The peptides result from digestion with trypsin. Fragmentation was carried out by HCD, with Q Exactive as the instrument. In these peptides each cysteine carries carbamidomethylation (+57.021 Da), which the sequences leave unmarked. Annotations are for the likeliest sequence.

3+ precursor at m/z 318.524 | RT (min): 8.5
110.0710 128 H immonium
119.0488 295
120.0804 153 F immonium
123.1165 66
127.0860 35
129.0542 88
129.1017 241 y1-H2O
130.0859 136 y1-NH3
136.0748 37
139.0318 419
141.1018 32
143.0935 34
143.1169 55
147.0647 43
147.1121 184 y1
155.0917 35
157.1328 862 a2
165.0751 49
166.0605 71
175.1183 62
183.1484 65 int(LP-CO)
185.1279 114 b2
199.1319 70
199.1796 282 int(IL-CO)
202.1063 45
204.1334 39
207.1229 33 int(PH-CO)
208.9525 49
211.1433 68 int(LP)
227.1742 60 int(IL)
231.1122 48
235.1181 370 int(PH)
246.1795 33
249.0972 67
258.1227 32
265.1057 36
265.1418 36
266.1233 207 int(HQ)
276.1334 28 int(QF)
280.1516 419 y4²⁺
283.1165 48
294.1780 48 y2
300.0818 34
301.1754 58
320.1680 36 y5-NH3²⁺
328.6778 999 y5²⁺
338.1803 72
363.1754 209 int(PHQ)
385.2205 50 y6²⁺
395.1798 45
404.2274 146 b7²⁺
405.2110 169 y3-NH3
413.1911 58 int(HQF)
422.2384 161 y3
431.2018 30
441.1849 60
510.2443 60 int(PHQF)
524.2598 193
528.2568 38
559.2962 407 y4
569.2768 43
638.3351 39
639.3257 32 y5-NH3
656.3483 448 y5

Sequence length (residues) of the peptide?
Peptide length = 8 residues.

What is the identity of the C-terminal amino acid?
Lysine (K).

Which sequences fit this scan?
AILPHQFK (confidence 0.99)

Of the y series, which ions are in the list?
y1, y2, y3, y4, y5 and y6.

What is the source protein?
EF-hand domain-containing protein (DDB_G0287825, Q54JS1, Dictyostelium discoideum), residues 159 to 166.

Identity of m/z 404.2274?
The signal at m/z 404.2274 is annotated b7²⁺: the first 7 residues (AILPHQF), charge 2+.

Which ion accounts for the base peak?
What appears at m/z 328.6778 is y5²⁺, namely the last 5 residues (PHQFK), charge 2+.